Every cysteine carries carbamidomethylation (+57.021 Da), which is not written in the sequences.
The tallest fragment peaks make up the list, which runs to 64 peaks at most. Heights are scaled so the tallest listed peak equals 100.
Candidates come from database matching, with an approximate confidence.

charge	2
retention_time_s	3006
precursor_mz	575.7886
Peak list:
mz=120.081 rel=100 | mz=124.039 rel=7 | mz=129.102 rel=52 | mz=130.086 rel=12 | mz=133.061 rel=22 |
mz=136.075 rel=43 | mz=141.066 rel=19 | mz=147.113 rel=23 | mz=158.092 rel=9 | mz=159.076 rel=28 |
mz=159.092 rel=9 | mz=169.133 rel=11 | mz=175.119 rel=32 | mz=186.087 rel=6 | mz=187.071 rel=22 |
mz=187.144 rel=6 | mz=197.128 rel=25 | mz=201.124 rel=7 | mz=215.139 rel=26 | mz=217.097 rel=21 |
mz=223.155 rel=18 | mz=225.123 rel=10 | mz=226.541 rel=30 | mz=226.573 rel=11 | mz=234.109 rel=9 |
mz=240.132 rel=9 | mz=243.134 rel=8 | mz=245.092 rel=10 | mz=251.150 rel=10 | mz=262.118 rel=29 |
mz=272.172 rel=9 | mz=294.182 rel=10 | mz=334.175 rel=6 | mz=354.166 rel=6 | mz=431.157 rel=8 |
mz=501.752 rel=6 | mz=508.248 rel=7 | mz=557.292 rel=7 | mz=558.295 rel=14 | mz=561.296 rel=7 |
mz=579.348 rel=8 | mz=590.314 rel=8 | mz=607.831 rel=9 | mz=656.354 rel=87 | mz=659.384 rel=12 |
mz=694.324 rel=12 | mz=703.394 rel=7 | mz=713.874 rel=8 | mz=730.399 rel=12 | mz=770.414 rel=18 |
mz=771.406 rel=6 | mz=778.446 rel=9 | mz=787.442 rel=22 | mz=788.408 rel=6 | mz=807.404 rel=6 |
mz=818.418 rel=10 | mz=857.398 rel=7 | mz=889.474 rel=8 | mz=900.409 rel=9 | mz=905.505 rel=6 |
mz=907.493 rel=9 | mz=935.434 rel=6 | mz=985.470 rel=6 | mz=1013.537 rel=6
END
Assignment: HLEQWYFK 98%
Modifications: none; Calculated monoisotopic mass: 1149.5607 Da; Error: +1.7 ppm; Backbone bonds with an ion: 5 of 7; Order taken from the database: H1-L2, E3-Q4
Ion assignments:
m/z 147.113: y1
m/z 294.182: y2
m/z 900.409: y6
m/z 251.150: b2
m/z 508.248: b4
m/z 694.324: b5
m/z 857.398: b6
m/z 129.102: y1-H2O
m/z 130.086: y1-NH3
m/z 223.155: a2
m/z 120.081: Imm-F
m/z 136.075: Imm-Y
m/z 159.092: Imm-W

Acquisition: The sample derives from Fervidobacterium pennivorans DSM 9078. Sample details: strain: DSM 9078; genome: CP003260. Enzyme used for proteolysis: trypsin. Spectra were acquired on Orbitrap Exploris 480.